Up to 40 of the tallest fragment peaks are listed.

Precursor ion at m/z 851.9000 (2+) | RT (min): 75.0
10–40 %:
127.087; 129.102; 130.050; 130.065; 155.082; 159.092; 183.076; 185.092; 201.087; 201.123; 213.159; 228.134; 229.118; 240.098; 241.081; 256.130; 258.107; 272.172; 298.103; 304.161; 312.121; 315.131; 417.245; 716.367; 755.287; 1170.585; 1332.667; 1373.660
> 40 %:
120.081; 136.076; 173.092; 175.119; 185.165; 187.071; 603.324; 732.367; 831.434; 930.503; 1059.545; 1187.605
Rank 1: EAEGEQEVVEWLER - secure
Backbone bonds with an ion: 11 of 13 | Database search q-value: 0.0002 | Taxon: Salpingoeca rosetta | Observed mass: 1701.785 Da | Residues the ladder does not order: E1-A2, G4-E5
Fragment matches: 159.092: imm. W, 173.092: a2, 175.119: y1, 183.076: b2-H2O, 187.071: internal-EG, 201.087: b2, 201.123: internal-EV-CO, 229.118: internal-EV, 240.098: internal-EQ-H2O, 258.107: internal-EQ, 304.161: y2, 312.121: b3-H2O, 315.131: internal-GEQ, 417.245: y3, 603.324: y4, 732.367: y5, 755.287: b7-H2O, 831.434: y6, 930.503: y7, 1059.545: y8, 1170.585: y9-NH3, 1187.605: y9, 1373.660: y11

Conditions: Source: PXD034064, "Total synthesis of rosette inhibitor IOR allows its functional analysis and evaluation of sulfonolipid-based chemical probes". The sample was digested using trypsin.